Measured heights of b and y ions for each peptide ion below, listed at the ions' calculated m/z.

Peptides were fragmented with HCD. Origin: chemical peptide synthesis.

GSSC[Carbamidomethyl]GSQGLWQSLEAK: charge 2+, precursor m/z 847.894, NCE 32
145.06 [12] b2+
147.11 [48] y1+
218.15 [72] y2+
347.19 [37] y3+
392.12 [13] b4+
449.14 [8] b5+
460.28 [30] y4+
547.31 [100] y5+
675.37 [56] y6+
721.26 [6] b8+
861.45 [100] y7+
974.53 [17] y8+
1031.55 [89] y9+
1159.61 [23] y10+
1246.64 [22] y11+
1303.66 [42] y12+

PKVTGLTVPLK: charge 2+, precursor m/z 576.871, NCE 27
147.11 [17] y1+
226.15 [75] b2+
260.20 [2] y2+
325.22 [38] b3+
357.25 [58] y3+
398.75 [1] b8++
426.27 [9] b4+
456.32 [4] y4+
483.29 [1] b5+
528.34 [35] y10++
557.37 [8] y5+
596.38 [7] b6+
670.45 [5] y6+
697.42 [4] b7+
727.47 [23] y7+
796.49 [24] b8+
828.52 [64] y8+
927.59 [100] y9+
1055.68 [5] y10+

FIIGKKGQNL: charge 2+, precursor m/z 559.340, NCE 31
132.10 [3] y1+
246.14 [6] y2+
261.16 [56] b2+
372.72 [13] y7++
429.26 [56] y8++
485.81 [12] y9++
687.41 [8] y6+
744.44 [65] y7+
857.52 [100] y8+
872.54 [5] b8+

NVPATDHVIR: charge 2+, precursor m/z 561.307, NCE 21
214.12 [13] b2+
454.75 [100] y8++
504.29 [1] y9++
908.49 [27] y8+

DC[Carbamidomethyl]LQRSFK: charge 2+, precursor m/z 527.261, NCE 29
147.11 [37] y1+
276.06 [50] b2+
294.18 [10] y2+
337.16 [4] b5++
380.67 [4] b6++
381.21 [9] y3+
389.15 [8] b3+
389.73 [10] y6++
469.75 [100] y7++
537.31 [18] y4+
665.37 [53] y5+
673.31 [8] b5+
760.34 [18] b6+
778.46 [58] y6+
907.41 [40] b7+

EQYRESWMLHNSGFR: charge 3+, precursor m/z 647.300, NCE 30
175.12 [11] y1+
258.11 [2] b2+
359.17 [73] y6++
379.21 [3] y3+
415.72 [17] y7++
466.24 [37] y4+
481.24 [8] y8++
490.22 [2] b7++
555.74 [3] b8++
574.28 [3] y9++
580.28 [100] y5+
617.79 [4] y10++
680.81 [13] b10++
682.31 [3] y11++
717.34 [93] y6+
737.83 [8] b11++
793.35 [12] b6+
809.86 [3] b13++
830.43 [40] y7+
841.90 [12] y13++
979.43 [39] b7+
1110.47 [38] b8+
1223.55 [51] b9+